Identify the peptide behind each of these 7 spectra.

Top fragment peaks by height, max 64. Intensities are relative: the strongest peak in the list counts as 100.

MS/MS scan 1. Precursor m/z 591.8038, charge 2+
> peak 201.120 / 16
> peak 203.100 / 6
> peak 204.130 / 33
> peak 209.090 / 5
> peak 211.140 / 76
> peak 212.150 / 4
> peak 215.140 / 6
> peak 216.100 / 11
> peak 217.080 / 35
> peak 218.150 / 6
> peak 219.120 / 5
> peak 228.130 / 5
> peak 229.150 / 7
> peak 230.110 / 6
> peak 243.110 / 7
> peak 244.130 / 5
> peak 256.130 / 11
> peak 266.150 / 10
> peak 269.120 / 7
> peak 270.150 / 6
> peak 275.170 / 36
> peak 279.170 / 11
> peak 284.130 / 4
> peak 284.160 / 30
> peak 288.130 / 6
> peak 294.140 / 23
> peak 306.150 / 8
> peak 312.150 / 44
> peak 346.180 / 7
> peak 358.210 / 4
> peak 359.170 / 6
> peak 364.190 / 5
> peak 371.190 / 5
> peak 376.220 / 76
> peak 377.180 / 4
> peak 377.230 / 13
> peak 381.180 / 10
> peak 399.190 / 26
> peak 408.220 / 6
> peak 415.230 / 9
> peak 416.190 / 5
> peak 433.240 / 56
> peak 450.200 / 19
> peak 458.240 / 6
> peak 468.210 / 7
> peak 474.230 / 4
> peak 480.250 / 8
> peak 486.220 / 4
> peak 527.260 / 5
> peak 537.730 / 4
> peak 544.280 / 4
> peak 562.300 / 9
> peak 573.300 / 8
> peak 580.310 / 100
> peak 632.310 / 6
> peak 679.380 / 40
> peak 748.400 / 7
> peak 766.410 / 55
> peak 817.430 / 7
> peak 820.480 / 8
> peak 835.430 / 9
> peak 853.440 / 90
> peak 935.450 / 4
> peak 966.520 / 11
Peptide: ESISSVFGTAGK
Certainty: almost certain
Share of listed intensity explained: 57%; Measured neutral mass: 1181.593 Da
Annotation: b2 = 217.080, y3 = 275.170, b3-18 = 312.150, y4-18 = 358.210, y4 = 376.220, int(FGTA) = 377.180, b4-18 = 399.190, y5-18 = 415.230, y5 = 433.240, b5-18 = 486.220, y6-18 = 562.300, y6 = 580.310, y7 = 679.380, y8-18 = 748.400, y8 = 766.410, y9-18 = 835.430, y9 = 853.440, y10 = 966.520

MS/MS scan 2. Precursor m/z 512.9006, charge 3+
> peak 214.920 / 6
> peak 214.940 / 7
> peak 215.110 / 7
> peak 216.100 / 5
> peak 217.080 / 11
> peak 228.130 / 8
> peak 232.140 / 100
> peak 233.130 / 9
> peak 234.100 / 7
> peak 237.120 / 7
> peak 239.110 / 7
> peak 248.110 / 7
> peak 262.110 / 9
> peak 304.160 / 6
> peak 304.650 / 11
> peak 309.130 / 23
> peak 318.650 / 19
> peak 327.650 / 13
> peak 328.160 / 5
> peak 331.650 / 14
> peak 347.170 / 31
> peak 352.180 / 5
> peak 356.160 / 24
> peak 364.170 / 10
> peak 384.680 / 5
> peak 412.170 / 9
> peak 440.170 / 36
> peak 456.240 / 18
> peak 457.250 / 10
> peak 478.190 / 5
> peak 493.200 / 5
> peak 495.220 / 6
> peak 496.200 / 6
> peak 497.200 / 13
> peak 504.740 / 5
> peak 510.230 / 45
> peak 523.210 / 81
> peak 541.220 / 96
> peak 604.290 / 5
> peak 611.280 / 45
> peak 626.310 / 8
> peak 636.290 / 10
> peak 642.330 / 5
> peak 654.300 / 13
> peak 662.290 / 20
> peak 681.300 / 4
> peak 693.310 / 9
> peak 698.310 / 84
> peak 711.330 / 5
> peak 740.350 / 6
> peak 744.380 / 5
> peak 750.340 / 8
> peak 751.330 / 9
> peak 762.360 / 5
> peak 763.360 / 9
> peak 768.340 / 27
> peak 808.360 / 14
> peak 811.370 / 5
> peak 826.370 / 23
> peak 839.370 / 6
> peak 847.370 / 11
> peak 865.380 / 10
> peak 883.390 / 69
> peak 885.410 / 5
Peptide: HGGGMTLGGASTYDGR
Certainty: almost certain
Share of listed intensity explained: 76%; Organism: Rattus norvegicus; Measured neutral mass: 1535.680 Da
Annotation: y2-17 = 215.110, y2 = 232.140, b3-18 = 234.100, b6-18(2+) = 262.110, b4 = 309.130, b7-18(2+) = 318.650, b7(2+) = 327.650, y3 = 347.170, b8(2+) = 356.160, b9(2+) = 384.680, b5 = 440.170, y4-17 = 493.200, y4 = 510.230, b6-18 = 523.210, b6 = 541.220, y5 = 611.280, a7 = 626.310, b7-18 = 636.290, b7 = 654.300, b8-18 = 693.310, y6 = 698.310, b8 = 711.330, a9 = 740.350, b9-18 = 750.340, y7-18 = 751.330, b9 = 768.340, y8-18 = 808.360, y8 = 826.370, b10 = 839.370, y9-18 = 865.380, y9 = 883.390

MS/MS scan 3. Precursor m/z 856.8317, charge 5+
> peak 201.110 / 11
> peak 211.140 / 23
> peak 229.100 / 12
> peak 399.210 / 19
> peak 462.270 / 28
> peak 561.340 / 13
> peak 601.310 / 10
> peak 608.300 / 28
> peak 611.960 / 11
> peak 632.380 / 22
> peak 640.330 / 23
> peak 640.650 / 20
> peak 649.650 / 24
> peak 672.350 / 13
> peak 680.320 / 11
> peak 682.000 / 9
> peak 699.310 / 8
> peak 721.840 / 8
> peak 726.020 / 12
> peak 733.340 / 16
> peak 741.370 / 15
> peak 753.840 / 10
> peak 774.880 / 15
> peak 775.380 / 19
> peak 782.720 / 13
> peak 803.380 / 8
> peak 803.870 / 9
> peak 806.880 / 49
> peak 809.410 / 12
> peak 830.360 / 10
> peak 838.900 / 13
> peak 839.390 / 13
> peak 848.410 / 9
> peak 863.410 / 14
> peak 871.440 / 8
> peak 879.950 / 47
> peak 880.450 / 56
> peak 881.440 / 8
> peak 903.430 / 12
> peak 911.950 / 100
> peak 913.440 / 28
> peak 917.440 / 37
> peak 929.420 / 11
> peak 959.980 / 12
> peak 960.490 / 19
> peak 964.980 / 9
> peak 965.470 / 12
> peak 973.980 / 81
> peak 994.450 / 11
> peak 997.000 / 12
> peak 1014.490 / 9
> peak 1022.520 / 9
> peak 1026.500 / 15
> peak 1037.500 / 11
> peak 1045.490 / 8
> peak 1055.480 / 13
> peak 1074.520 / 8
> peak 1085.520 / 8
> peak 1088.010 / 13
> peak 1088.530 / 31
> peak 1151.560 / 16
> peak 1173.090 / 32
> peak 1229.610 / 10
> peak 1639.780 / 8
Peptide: AFVTHGGAN[+0.9840]GIYEAIHHGIPMIGIPLFGEQHDNIAHM[+15.9949]VAK
Certainty: highly likely
Share of listed intensity explained: 64%; Organism: Rattus norvegicus; Measured neutral mass: 4279.122 Da
Annotation: y5(3+) = 201.110, int(PM) = 229.100, y5 = 601.310, y16(3+) = 608.300, b18(3+) = 611.960, b19(3+) = 649.650, y6 = 672.350, b20(3+) = 682.000, y13(2+) = 733.340, b8 = 741.370, y14-64(2+) = 774.880, y14-64(2+) M+1 = 775.380, y14(2+) = 806.880, y15(2+) = 863.410, y16-64(2+) = 879.950, y16-64(2+) M+1 = 880.450, y16-17(2+) = 903.430, y16(2+) = 911.950, b18(2+) = 917.440, y17-17(2+) = 959.980, y17-17(2+) M+1 = 960.490, b19-18(2+) = 964.980, b19-17(2+) = 965.470, b19(2+) = 973.980, y18(2+) = 997.000, y9 = 1014.490, b20(2+) = 1022.520, b11 = 1026.500, b21(2+) = 1088.010, y10 = 1151.560, b23(2+) = 1173.090, b24(2+) = 1229.610, b16 = 1639.780

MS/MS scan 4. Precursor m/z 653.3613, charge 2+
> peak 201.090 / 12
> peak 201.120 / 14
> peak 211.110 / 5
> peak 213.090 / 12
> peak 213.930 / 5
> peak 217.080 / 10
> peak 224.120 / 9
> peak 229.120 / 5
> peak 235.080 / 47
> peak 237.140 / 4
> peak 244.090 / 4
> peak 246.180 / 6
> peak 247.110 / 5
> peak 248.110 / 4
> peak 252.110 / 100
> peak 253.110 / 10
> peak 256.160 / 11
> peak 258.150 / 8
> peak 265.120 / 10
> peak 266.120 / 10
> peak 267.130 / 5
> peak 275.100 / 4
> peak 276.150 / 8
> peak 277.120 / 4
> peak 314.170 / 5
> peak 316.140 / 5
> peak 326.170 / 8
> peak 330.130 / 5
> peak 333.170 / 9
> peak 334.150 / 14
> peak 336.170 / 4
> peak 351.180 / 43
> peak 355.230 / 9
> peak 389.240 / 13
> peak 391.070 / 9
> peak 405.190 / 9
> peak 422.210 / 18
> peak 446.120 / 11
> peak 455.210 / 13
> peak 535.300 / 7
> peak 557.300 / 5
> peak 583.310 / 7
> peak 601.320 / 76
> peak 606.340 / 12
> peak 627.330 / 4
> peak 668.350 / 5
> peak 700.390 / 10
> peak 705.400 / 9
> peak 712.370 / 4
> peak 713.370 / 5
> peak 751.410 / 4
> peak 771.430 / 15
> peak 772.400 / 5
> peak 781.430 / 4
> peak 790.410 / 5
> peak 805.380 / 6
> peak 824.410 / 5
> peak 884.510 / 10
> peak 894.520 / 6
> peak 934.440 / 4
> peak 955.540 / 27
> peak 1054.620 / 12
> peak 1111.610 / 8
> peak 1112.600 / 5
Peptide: NHVAIAVPDLEK
Certainty: almost certain
Share of listed intensity explained: 63%; Organism: Rattus norvegicus; Measured neutral mass: 1304.708 Da
Annotation: int(DL) = 229.120, b2-17 = 235.080, b2 = 252.110, y2-18 = 258.150, y2 = 276.150, int(PDL) = 326.170, b3-18 = 333.170, b3-17 = 334.150, b3 = 351.180, y3 = 389.240, b4-17 = 405.190, b4 = 422.210, b5 = 535.300, y5-18 = 583.310, y5 = 601.320, b6 = 606.340, y6 = 700.390, b7 = 705.400, y7 = 771.430, y8 = 884.510, y9 = 955.540, y10 = 1054.620

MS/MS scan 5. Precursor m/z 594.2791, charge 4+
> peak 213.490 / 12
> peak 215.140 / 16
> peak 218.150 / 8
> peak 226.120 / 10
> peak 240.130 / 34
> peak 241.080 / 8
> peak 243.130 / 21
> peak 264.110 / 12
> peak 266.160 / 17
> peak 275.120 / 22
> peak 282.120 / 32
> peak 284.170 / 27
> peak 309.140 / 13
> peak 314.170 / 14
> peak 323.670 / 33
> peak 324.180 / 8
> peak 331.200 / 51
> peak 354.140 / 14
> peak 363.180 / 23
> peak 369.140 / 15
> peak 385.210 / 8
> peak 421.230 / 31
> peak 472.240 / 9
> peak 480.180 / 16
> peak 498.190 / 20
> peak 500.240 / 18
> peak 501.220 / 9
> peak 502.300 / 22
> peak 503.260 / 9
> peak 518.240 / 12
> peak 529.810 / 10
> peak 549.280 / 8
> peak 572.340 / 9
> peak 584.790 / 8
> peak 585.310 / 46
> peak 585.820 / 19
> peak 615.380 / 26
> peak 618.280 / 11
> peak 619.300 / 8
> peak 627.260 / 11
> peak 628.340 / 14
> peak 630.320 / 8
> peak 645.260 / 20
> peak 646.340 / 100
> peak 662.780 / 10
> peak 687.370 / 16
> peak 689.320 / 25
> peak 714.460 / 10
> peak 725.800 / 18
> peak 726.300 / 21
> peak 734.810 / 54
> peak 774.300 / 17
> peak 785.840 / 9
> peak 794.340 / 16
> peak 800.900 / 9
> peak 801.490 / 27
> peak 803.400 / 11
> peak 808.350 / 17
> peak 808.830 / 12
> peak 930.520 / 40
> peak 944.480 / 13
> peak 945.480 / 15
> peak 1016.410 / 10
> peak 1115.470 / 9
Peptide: SGHSEFEAGNVHTDFIPQHHK
Certainty: almost certain
Share of listed intensity explained: 42%; Organism: Rattus norvegicus; Measured neutral mass: 2373.087 Da
Annotation: b3-18 = 264.110, y2-18 = 266.160, b3 = 282.120, y2 = 284.170, y5(2+) = 323.670, int(HSE) = 354.140, y3 = 421.230, b5-18 = 480.180, b5 = 498.190, y4 = 549.280, b6-18 = 627.260, y10(2+) = 630.320, b6 = 645.260, y5 = 646.340, b14-18(2+) = 725.800, b14-17(2+) = 726.300, b14(2+) = 734.810, b7 = 774.300, y14(2+) = 800.900, b15(2+) = 808.350, b10 = 1016.410, b11 = 1115.470

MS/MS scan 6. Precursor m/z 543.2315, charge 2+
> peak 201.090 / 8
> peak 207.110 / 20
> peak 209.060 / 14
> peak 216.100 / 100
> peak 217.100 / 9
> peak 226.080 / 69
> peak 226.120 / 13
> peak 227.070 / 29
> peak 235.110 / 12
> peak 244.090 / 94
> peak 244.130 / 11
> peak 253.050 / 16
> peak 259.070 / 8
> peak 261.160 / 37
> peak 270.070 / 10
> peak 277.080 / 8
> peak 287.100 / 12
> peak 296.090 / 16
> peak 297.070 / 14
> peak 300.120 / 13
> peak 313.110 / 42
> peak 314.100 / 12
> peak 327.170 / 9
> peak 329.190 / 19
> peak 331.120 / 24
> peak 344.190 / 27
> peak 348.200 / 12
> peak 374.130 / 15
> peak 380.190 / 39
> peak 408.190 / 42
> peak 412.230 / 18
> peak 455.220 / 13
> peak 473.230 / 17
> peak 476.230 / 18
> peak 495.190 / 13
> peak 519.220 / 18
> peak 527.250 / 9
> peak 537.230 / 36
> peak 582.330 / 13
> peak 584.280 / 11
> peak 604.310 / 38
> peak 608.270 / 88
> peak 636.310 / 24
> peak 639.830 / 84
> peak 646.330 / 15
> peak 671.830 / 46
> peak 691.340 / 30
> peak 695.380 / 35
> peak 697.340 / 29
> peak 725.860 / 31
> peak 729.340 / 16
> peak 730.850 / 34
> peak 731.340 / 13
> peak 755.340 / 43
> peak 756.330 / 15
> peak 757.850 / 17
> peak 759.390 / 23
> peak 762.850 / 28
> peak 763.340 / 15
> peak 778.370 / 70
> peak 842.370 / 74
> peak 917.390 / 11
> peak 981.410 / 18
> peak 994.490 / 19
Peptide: NESFAEM[+15.9949]NK
Certainty: almost certain
Share of listed intensity explained: 49%; Organism: Rattus norvegicus; Measured neutral mass: 1084.448 Da
Annotation: a2 = 216.100, b2-18 = 226.080, b2-17 = 227.070, b2 = 244.090, y2-17 = 244.130, y2 = 261.160, b3-18 = 313.110, b3-17 = 314.100, b3 = 331.120, y3-64 = 344.190, y3 = 408.190, int(FAEM[+15.9949]) = 495.190, y4-18 = 519.220, y4 = 537.230, y5 = 608.270, y6-64 = 691.340, y6 = 755.340, y7-64 = 778.370, y7 = 842.370

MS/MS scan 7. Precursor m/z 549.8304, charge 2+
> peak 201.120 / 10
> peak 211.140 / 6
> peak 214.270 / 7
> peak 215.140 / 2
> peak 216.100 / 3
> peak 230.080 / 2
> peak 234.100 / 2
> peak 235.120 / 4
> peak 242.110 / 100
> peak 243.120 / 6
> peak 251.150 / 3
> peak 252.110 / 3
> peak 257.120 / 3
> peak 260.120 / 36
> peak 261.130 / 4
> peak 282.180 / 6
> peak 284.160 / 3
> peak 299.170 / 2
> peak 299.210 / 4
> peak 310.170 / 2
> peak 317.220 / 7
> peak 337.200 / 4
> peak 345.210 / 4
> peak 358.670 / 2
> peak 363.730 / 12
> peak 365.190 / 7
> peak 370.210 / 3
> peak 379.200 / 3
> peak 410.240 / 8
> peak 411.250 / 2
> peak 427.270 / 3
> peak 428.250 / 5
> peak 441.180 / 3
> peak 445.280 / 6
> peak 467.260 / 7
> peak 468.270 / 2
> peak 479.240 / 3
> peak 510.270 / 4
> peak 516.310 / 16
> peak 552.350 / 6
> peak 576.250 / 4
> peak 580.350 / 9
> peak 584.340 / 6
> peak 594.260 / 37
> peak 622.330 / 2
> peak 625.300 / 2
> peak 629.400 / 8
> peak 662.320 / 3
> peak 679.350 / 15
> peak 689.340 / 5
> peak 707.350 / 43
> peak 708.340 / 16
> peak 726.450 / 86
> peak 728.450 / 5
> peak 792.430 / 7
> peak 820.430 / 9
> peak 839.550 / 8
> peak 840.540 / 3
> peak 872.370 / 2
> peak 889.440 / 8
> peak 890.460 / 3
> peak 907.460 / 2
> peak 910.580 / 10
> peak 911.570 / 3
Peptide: STALPLAQGIK
Certainty: almost certain
Share of listed intensity explained: 55%; Organism: Rattus norvegicus; Measured neutral mass: 1097.646 Da
Annotation: b3-18 = 242.110, b3 = 260.120, int(ALP) = 282.180, int(QGI) = 299.170, y3-18 = 299.210, y3 = 317.220, y7(2+) = 363.730, int(LAQG) = 370.210, int(PLAQ) = 410.240, y4-18 = 427.270, y4-17 = 428.250, y4 = 445.280, int(PLAQG) = 467.260, y5 = 516.310, int(PLAQGI) = 580.350, y6 = 629.400, y7 = 726.450, y8 = 839.550, y9 = 910.580

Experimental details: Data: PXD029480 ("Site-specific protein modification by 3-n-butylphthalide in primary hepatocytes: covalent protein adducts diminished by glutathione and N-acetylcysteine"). Derived from Rattus norvegicus. The study compares the hepatotoxicity of 3-n-butylphthalide and its major metabolites in primary human and rat hepatocytes, and maps covalent protein adducts formed by the reactive metabolite 3-OH-NBP. It also tests whether glutathione or N-acetylcysteine reduces these adducts. The single deposited run appears to be a control sample from rat hepatocytes. Protease: trypsin. The experiment used Q Exactive HF-X as its mass spectrometer.